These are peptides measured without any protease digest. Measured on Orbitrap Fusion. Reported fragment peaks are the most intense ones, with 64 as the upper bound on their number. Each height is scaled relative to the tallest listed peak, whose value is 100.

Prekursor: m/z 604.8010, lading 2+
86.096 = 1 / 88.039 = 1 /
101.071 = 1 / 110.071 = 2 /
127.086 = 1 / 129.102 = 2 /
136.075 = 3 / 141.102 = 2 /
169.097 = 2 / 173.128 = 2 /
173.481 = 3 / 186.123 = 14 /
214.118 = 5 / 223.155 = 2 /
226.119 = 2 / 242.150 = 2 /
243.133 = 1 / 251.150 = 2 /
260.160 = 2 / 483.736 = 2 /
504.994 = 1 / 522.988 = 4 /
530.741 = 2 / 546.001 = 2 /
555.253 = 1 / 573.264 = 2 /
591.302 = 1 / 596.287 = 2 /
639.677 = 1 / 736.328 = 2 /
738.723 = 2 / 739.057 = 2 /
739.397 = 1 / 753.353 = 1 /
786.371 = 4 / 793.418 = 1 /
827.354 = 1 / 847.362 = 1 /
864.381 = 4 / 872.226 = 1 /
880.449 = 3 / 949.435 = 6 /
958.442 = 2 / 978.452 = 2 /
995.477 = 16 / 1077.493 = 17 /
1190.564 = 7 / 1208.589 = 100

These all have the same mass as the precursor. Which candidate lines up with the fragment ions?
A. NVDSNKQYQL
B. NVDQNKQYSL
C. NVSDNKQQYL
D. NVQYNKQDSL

(A)

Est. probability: 0.99
Peak assignments: {"260.160": "y2 +QL", "793.418": "y6", "880.449": "y7 +S", "995.477": "y8 +D", "214.118": "b2 +NV", "786.371": "b7", "949.435": "b8 +Y", "1077.493": "b9 +Q", "242.150": "y2-18", "243.133": "y2-17", "978.452": "y8-17", "530.741": "b9-17(2+)", "186.123": "a2", "596.287": "prec-17(2+)", "1208.589": "prec", "86.096": "immonium L/I", "88.039": "immonium D", "101.071": "immonium Q", "136.075": "immonium Y"}